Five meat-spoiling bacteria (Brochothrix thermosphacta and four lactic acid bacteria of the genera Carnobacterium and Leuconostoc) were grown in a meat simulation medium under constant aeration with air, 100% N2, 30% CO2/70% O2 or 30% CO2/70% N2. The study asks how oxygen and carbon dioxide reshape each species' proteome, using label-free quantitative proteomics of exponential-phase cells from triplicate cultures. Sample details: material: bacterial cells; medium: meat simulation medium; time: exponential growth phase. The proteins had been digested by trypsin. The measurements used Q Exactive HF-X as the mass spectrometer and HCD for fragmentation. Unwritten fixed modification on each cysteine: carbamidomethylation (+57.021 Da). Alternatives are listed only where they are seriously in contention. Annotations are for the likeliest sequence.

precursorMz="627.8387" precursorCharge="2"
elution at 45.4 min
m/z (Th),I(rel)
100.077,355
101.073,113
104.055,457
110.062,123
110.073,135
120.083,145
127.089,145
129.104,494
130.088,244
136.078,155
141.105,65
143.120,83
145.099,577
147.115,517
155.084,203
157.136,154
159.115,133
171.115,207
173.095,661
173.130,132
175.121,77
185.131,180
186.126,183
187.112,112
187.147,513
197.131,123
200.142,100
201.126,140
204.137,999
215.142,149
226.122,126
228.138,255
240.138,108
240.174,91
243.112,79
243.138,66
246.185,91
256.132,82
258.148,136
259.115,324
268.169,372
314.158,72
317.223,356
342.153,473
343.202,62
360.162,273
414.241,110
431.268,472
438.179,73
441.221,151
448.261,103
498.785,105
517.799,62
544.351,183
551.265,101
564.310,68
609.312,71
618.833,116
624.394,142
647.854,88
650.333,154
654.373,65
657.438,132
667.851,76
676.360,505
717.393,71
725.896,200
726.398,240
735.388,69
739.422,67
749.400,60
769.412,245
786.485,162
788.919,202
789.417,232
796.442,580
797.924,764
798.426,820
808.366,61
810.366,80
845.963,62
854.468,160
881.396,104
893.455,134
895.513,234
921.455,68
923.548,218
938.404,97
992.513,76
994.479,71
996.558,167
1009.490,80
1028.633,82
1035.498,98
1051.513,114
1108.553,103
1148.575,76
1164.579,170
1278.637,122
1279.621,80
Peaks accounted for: y1 (147.115), y2 (246.185), y5 (624.394), y6 (739.422), y7 (796.442), y8 (895.513), y8²⁺ (448.261), y9 (996.558), y9²⁺ (498.785), y10²⁺ (564.310), b2 (259.115), b3 (360.162), b9 (1009.490), b10 (1108.553), y1-H2O (129.104), y1-NH3 (130.088), b3-H2O (342.153), b4-H2O (441.221), a1 (100.077), p-H2O²⁺ (618.833), int(TVG-H2O) (240.138), int(TVG) (258.148), int(GDHQ) (438.179), Imm-Q (101.073), Imm-M (104.055), Imm-H (110.073)
Call: (fo)-VMTVGDHQLVK
Est. probability: 85%
Other candidates: none close
Mods: formylation on the N-terminus
Calculated mass: 1253.6438 Da
Explained intensity: 29%
Backbone bonds with an ion: 8 of 10
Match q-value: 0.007
Protein: Glyceraldehyde-3-phosphate dehydrogenase (gap, A0A2R7ZY66)
Residues: 298-308
Protein's organism: Carnobacterium divergens
Observed mass: 1253.663 Da